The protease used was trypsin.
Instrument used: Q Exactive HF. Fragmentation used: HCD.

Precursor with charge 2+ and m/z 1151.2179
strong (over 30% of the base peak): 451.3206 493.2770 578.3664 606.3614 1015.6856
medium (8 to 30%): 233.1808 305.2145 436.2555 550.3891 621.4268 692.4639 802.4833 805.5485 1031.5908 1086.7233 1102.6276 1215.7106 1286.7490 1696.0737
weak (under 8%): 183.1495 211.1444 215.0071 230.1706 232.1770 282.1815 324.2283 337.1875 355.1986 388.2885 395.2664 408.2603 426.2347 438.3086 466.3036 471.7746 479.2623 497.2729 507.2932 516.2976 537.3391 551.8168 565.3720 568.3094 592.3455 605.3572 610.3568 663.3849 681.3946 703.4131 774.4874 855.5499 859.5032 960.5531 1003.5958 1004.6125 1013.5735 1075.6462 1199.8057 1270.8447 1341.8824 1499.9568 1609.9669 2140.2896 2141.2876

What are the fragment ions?
b3 606.36, y1 451.32, b2 493.28, y7 1015.69, a3 578.37, y3 621.43, b1 436.26, y2 550.39, b9 1102.63, y4 692.46, b5 802.48, b11 1286.75, y8 1086.72, b10 1215.71, y5 805.55, b8 1031.59, intact tag 305.21, y15 1696.07, b7 960.55, int PIIAA 466.30, int PVGTAA 497.27, a1 408.26, a5 774.49, int LP 211.14, b6 859.50, int IAPI 395.27, int PII 324.23, y13 1499.96, y9 1199.81, y10 1270.84, b4 703.41, int LP-28 183.15, b8-18 1013.57, y11 1341.88, int IAP 282.18, int PVGT 355.20, int PIIAAV 565.37, int PVGTA 426.23, b14 1609.97, a8 1003.60

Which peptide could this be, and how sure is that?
{"(+304.21)-MGLPVGTAAIAPIIAAVK(+304.21)": 0.99}

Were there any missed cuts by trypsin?
It has none.

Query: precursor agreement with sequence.
The m/z should be 1151.2148 in theory, so the error is +2.7 ppm.

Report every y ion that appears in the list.
y1, y2, y3, y4, y5, y7, y8, y9, y10, y11, y13 and y15.